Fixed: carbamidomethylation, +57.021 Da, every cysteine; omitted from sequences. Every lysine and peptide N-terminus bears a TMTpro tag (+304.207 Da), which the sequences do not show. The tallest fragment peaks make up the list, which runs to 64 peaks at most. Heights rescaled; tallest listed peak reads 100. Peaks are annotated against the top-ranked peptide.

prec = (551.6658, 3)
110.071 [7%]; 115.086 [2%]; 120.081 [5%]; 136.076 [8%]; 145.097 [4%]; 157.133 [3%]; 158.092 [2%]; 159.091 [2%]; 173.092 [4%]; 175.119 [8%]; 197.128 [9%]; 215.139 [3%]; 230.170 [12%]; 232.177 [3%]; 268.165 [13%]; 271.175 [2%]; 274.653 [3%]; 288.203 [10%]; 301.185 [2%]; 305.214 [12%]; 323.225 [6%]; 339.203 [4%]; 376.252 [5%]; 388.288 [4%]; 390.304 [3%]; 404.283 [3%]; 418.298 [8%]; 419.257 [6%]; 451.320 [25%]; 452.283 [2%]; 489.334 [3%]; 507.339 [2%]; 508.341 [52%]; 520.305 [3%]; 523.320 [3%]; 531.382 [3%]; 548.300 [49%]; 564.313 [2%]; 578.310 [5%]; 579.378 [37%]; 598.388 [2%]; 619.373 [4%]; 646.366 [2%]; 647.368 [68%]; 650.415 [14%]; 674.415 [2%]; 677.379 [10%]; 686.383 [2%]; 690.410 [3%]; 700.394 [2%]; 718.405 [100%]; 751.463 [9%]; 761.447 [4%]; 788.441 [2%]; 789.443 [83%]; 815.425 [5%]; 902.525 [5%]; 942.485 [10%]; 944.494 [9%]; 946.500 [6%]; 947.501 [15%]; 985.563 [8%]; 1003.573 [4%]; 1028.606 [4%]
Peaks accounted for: 718.41 b4 | 789.44 b5 | 647.37 b3 | 508.34 y2 | 548.30 b2 | 579.38 y3 | 451.32 y1 | 650.42 y4 | 305.21 tag ion | 197.13 internal-LT-H2O | 751.46 y5 | 985.56 b7-H2O | 419.26 b1 | 902.53 b6 | 619.37 a3 | 761.45 a5 | 145.10 internal-TA-CO | 173.09 internal-TA | 1003.57 b7 | 215.14 internal-LT | 520.31 a2 | 690.41 a4 | 700.39 b4-H2O
Proposed peptide: NEVAALTAAGK [0.99]
Modified residues: only the fixed ones | Monoisotopic mass: 1651.9754 Da | Precursor error: +0.1 ppm | Intensity explained: 71% | Backbone bonds with an ion: 10 of 10 | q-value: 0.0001 | Protein's organism: Mus musculus | Precursor neutral mass: 1651.976 Da | Residues the ladder does not order: none

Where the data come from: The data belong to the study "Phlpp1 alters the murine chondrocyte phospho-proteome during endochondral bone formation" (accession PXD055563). The material is from Mus musculus. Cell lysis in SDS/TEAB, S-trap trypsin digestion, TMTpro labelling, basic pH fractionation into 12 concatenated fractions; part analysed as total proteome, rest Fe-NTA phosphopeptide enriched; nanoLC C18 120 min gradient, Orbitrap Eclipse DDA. Experimental condition: material: chondrocytes; extract: total protein (unenriched); fraction: 07. Proteins were subjected to digestion with trypsin.